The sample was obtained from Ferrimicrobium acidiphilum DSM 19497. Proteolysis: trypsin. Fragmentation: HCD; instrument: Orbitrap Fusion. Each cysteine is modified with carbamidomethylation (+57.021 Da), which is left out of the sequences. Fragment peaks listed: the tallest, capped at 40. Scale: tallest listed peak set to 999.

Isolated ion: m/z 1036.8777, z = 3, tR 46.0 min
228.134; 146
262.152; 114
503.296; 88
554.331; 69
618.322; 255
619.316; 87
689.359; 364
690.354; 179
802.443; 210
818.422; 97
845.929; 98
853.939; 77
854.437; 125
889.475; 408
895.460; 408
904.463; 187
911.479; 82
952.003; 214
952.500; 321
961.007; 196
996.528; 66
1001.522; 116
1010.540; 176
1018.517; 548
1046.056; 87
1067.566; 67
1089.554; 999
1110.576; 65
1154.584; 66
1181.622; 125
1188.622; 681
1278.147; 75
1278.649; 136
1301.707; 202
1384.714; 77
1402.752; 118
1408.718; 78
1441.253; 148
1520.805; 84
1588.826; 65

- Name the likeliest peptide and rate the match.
  VQLNVEEVRNPELDATLVAQ[Deamidated]SIADQISR
Confidence: confident

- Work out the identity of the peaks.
  262.152 -> y2, 503.296 -> y4, 618.322 -> y5, 689.359 -> y6, 802.443 -> y7, 889.475 -> y8, 1018.517 -> y9, 1089.554 -> y10, 1188.622 -> y11, 1301.707 -> y12, 1402.752 -> y13, 1588.826 -> y15, 1278.147 -> y23++, 1384.714 -> y25++, 1441.253 -> y26++, 228.134 -> b2, 554.331 -> b5, 911.479 -> b8, 1181.622 -> b10, 1520.805 -> b13, 818.422 -> b14++, 853.939 -> b15++, 904.463 -> b16++, 961.007 -> b17++, 1010.540 -> b18++, 1046.056 -> b19++, 1110.576 -> b20++, 895.460 -> b16-H2O++, 952.003 -> b17-H2O++, 952.500 -> b17-NH3++, 854.437 -> b15++ isotope, 1278.649 -> y23++ isotope